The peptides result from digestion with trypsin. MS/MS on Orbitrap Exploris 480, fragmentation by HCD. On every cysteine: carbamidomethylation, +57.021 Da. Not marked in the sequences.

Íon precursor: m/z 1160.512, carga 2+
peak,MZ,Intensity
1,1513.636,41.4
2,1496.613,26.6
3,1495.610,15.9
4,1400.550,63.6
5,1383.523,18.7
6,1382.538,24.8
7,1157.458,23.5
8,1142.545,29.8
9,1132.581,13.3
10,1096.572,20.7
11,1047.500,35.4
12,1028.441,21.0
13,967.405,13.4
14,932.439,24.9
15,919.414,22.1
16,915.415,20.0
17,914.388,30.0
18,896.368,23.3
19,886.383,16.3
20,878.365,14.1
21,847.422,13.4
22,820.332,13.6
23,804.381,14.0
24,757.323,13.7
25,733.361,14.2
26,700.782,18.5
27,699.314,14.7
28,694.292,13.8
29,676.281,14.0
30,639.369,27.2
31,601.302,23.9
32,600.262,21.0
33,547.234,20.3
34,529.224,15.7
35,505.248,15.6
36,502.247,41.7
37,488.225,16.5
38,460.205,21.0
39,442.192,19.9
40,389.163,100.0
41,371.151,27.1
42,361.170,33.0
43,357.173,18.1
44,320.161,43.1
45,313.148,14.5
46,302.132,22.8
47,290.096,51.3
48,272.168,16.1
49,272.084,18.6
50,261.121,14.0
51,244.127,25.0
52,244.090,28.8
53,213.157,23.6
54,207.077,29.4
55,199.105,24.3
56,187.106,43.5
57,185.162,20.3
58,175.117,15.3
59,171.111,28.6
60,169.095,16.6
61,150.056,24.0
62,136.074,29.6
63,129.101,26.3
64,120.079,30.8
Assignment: AATSESFGYNEDQIVSSDVIGM - 99%
Modifications: none
Calculated monoisotopic mass: 2319.0213 Da
Observed mass: 2319.009 Da
Cleavage: one end was not made by the enzyme
Assigned peaks:
150.06  y1
207.08  y2
320.16  y3
244.13  b3
460.21  b5
547.23  b6
694.29  b7
914.39  b9
1028.44  b10
1157.46  b11
1400.55  b13
1513.64  b14
313.15  b4-H2O
442.19  b5-H2O
529.22  b6-H2O
676.28  b7-H2O
896.37  b9-H2O
1382.54  b13-H2O
1383.52  b13-NH3
1495.61  b14-H2O
1496.61  b14-NH3
886.38  a9
272.08  internal SSD-H2O
290.10  internal SSD
302.13  internal SDV
357.17  internal DQI
389.16  internal ATSE
120.08  imm. F
136.07  imm. Y